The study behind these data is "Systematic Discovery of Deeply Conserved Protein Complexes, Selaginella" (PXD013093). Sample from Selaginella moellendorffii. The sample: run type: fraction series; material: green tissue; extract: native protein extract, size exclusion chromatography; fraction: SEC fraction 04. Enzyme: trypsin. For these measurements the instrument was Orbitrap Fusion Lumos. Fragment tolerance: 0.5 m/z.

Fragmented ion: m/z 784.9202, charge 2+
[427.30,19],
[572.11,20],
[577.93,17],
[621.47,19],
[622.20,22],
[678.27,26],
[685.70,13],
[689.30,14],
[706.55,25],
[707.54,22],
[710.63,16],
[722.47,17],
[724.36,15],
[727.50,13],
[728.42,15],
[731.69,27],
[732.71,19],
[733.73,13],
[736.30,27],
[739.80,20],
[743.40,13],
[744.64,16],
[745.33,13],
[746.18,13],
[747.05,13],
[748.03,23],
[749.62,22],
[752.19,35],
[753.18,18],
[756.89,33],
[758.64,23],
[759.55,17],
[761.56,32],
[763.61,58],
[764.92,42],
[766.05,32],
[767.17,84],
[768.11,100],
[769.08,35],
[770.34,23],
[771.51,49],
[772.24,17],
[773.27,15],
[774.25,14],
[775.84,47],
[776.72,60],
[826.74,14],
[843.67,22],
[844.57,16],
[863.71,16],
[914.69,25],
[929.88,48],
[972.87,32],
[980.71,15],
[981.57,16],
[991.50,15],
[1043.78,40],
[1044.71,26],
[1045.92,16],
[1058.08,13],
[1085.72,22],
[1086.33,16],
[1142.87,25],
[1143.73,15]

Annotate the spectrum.
b4 = 427.30 | y11(2+) = 572.11 | y13(2+) = 678.27 | y7 = 706.55 | p-H2O(2+) = 775.84 | y8 = 843.67 | b8 = 863.71 | y9 = 914.69 | y10 = 1043.78 | y10 isotope = 1044.71 | y11 = 1142.87 | y11 isotope = 1143.73

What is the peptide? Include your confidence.
DVIVVEAHSVSATNK (prob. 95%)